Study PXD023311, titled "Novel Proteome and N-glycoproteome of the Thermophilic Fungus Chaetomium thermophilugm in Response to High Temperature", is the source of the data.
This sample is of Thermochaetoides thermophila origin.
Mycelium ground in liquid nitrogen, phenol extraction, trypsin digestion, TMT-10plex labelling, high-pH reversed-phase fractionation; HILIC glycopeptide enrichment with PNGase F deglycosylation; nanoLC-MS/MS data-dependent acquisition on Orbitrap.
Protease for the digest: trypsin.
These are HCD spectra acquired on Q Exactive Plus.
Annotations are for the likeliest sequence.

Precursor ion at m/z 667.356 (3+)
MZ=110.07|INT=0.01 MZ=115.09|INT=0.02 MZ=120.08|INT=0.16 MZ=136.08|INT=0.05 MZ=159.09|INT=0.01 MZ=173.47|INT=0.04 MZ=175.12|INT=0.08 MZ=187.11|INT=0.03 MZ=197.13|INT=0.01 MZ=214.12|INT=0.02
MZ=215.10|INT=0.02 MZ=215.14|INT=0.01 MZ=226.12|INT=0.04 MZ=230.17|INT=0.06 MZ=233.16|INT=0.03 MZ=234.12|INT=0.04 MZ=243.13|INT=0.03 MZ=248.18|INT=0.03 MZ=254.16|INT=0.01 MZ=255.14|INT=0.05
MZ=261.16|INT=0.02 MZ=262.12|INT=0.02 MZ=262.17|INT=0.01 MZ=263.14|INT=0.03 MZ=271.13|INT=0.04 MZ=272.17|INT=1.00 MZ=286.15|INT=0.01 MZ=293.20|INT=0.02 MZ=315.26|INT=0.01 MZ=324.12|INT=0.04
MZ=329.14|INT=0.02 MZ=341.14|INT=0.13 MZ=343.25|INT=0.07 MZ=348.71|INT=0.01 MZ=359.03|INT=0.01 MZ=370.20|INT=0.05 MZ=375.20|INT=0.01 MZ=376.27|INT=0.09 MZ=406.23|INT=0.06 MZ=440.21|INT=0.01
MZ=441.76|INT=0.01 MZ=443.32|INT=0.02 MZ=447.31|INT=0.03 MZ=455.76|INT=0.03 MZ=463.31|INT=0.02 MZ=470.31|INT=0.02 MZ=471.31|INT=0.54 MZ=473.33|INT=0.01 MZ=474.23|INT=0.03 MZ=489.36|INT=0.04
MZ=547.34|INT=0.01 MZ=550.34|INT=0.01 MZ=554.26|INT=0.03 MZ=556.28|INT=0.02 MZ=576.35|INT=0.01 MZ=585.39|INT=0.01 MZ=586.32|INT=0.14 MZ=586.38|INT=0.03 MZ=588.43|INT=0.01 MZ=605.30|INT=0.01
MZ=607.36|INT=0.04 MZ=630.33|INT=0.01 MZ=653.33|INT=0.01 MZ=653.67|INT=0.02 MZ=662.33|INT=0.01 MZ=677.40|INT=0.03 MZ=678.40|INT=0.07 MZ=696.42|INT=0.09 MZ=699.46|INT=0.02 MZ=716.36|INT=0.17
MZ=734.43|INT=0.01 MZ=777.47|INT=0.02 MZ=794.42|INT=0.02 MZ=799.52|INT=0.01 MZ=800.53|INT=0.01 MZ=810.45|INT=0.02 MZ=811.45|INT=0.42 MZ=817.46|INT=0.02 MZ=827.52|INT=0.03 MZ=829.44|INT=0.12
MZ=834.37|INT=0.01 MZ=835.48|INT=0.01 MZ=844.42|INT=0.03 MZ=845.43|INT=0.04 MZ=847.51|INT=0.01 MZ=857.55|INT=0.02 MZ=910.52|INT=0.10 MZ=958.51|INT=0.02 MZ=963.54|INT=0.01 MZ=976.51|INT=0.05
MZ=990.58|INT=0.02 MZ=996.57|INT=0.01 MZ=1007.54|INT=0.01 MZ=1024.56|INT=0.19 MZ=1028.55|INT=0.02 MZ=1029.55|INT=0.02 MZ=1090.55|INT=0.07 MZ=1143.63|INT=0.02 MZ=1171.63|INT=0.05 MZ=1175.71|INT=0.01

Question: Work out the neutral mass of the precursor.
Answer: Taking the proton mass 1.00728 off the m/z and then multiplying by 3 gives 1999.046 Da.

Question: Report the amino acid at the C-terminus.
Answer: It is arginine (R).

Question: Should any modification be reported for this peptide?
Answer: Yes, modified as follows: a TMT 6/10/11-plex tag on the N-terminus.

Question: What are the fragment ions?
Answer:
272.17  y2+
471.31  b2+
811.45  b5+
1024.56  b7+
716.36  y6+
120.08  imm F
341.14  internal-PQD
829.44  y7+
910.52  b6+
696.42  b4+
175.12  y1+
343.25  b1+
1090.55  y9+
230.17  intact tag
1171.63  b8+
976.51  y8+
255.14  y2-NH3+
226.12  internal-QP
234.12  internal-NF-CO
474.23  y4+
233.16  internal-FL-CO
243.13  internal-LE
554.26  internal-PQDVN
187.11  internal-DV-CO
794.42  b5-NH3+
215.10  internal-DV
262.12  internal-NF
214.12  internal-VN
443.32  a2+
329.14  internal-DVN
261.16  internal-FL
1143.63  a8+
215.14  internal-LE-CO
254.16  y2-H2O+
375.20  internal-NFL
1007.54  b7-NH3+
996.57  a7+
315.26  a1+
440.21  internal-PQDV

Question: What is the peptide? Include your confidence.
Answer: [TMT6plex]-LQPQDVNFLEISDPR (prob. 99%)